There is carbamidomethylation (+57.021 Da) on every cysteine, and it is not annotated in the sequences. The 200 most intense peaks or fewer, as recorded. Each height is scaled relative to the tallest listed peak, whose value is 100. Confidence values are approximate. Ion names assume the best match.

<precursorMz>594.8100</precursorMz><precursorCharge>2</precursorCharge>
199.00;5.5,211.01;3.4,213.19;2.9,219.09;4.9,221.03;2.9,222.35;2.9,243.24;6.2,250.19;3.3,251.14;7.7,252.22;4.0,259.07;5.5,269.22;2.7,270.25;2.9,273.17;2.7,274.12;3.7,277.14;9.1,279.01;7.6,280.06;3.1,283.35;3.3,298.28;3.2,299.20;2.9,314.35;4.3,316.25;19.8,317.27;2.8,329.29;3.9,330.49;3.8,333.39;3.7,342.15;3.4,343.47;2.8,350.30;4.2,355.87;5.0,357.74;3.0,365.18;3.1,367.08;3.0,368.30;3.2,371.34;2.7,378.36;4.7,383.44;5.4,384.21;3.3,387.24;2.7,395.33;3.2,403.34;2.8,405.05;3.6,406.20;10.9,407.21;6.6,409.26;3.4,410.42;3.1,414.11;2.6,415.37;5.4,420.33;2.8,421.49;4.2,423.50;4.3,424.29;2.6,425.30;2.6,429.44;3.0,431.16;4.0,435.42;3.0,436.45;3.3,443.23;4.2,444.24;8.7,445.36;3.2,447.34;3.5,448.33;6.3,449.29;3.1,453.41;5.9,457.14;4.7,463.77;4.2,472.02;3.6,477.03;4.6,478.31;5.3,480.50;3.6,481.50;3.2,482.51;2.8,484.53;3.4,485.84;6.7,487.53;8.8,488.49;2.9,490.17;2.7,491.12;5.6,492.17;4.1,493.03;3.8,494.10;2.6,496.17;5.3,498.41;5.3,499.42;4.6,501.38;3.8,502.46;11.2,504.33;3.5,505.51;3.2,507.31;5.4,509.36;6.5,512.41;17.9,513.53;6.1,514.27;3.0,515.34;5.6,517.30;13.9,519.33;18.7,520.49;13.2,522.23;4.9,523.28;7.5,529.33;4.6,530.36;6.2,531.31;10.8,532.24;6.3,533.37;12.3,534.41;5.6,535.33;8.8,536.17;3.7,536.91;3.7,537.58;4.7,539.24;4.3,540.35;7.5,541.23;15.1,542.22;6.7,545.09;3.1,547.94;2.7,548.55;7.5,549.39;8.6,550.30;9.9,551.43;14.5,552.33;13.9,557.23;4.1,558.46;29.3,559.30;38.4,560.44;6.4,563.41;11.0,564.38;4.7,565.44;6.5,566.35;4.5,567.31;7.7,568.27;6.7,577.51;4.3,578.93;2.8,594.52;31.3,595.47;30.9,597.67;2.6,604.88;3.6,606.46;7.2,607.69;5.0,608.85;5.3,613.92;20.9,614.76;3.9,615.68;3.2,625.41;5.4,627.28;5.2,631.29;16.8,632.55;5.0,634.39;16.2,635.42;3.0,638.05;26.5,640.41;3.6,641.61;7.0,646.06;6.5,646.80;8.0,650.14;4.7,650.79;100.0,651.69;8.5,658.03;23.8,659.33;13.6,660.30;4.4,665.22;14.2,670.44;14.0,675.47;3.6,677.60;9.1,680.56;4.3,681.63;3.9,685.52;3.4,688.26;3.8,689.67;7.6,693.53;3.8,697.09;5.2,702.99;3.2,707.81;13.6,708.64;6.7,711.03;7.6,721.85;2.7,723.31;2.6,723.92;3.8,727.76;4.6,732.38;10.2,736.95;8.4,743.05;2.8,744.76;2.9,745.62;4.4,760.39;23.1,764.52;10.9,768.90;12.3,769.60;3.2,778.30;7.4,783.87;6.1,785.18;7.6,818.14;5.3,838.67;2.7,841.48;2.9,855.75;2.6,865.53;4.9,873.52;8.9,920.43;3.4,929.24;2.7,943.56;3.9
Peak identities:
277.14 → b2
316.25 → y3
406.20 → b3
415.37 → y4
512.41 → y5
513.53 → y5 M+1
519.33 → b4
659.33 → b6-H2O
660.30 → b6-H2O M+1
670.44 → y7
873.52 → b8
First choice: (+42.01)-SFELSAPVPLS [90%]
Mods: acetylation on the N-terminus
Elemental formula: C55H85N11O18
Mass error: -1.6 ppm
Explained intensity: 9%
Bonds covered: 6 of 10
Protein: 2-(3-amino-3-carboxypropyl)histidine synthase subunit 2 (dph2, Q10206)
Taxon: Schizosaccharomyces pombe
Observed mass: 1187.605 Da
Stretches of unproven order: S1-F2, S5-A6, P9-S11

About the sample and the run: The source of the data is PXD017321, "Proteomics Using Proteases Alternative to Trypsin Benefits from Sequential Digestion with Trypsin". The sample analysed here came from Schizosaccharomyces pombe OY26. Experimental condition: strain: oy26; material: whole cell lysate; extract: in-gel digest with AspN. Digestion protease: Asp-N. The instrument was LTQ Orbitrap Elite, and the fragmentation method was CID. Low-resolution MS/MS; allow 0.5 m/z on fragment masses.